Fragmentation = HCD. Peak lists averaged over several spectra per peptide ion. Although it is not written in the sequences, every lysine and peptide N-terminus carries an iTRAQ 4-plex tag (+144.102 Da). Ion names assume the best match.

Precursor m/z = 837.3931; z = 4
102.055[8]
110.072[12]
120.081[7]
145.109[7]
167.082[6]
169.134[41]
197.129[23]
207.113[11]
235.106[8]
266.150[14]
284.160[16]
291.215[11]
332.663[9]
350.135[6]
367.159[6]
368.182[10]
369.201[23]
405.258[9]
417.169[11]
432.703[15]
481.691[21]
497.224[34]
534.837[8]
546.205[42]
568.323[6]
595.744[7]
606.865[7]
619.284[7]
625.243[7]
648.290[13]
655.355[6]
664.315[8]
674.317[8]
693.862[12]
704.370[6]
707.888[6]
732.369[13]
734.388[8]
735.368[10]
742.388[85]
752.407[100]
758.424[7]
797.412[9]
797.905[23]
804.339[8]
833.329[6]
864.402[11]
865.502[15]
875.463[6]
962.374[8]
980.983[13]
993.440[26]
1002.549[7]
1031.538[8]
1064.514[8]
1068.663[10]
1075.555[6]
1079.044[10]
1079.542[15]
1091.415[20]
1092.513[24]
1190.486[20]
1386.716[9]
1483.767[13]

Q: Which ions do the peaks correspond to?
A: y1+ +K = 291.22, y2+ +N = 405.26, y3+ +Y = 568.32, y4+ +S = 655.36, y5+ +P = 752.41, y7+ +HL = 1002.55, y11+ = 1386.72, y11++ = 693.86, y12+ +P = 1483.77, y12++ = 742.39, y16++ = 980.98, y18++ +PV = 1079.04, b2+ +SH = 369.20, b6+ = 833.33, b6++ = 417.17, b7+ +E = 962.37, b7++ = 481.69, b8+ +E = 1091.42, b9+ +V = 1190.49, b9++ = 595.74, y5-H2O+ = 734.39, y13-H2O++ = 797.41, y13-NH3++ = 797.91, b5-H3PO4+ = 664.32, b5-H3PO4++ = 332.66, b6-H3PO4++ = 368.18, b7-H3PO4+ = 864.40, b7-H3PO4++ = 432.70, b8-H3PO4++ = 497.22, b9-H3PO4+ = 1092.51, VP-CO internal = 169.13, VP internal = 197.13, SF-CO internal = 207.11, SF internal = 235.11, PVS-H2O internal = 266.15, PVS internal = 284.16, SFD internal = 350.14, PPEGTH internal = 619.28, PVSFDQ internal = 674.32, imm E = 102.06, imm H = 110.07, imm F = 120.08, intact tag = 145.11, y18++ M+1 = 1079.54

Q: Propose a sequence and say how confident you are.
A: SHPS[Phospho]EAEEVPVSFDQPPEGTHLPSYNK
Confidence: 0.99
Close rivals: n/a

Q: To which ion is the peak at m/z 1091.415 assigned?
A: The identity of the m/z 1091.415 peak is b8+: the first 8 residues (SHPSEAEE), charge 1+.

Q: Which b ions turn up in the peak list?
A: b2, b6, b7, b8 and b9.

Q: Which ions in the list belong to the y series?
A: y1, y2, y3, y4, y5, y7, y11, y12, y16 and y18.

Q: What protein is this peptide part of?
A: CapZ-interacting protein (Rcsd1, Q3UZA1), residues 132 to 158.